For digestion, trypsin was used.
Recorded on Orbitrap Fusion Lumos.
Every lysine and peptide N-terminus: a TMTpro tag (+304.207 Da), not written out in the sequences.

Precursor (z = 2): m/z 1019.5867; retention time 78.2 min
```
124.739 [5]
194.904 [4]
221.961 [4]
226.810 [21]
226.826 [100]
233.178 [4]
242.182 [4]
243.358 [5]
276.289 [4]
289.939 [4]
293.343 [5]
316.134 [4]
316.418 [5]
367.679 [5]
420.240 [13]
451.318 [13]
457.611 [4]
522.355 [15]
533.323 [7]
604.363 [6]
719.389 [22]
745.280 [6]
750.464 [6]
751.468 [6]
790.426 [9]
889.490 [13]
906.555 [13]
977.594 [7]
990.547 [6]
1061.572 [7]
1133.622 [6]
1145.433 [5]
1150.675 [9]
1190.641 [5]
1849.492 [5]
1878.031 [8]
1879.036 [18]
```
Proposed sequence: DIADAVTAAGVEVAK, probability 99%
Mods: only the fixed ones; Elemental formula: C77[13C]14H154N18[15N]4O29; Calculated monoisotopic mass: 2037.1603 Da; Matched intensity: 36%; Backbone bonds with an ion: 12 of 14; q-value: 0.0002; Neutral mass: 2037.159 Da; Order taken from the database: G10-V11, E12-V13
Assigned peaks:
b1+	420.240
y1+	451.318
y2+	522.355
b2+	533.323
b3+	604.363
b4+	719.389
y4+	750.464
b5+	790.426
b6+	889.490
y6+	906.555
y7+	977.594
b7+	990.547
b8+	1061.572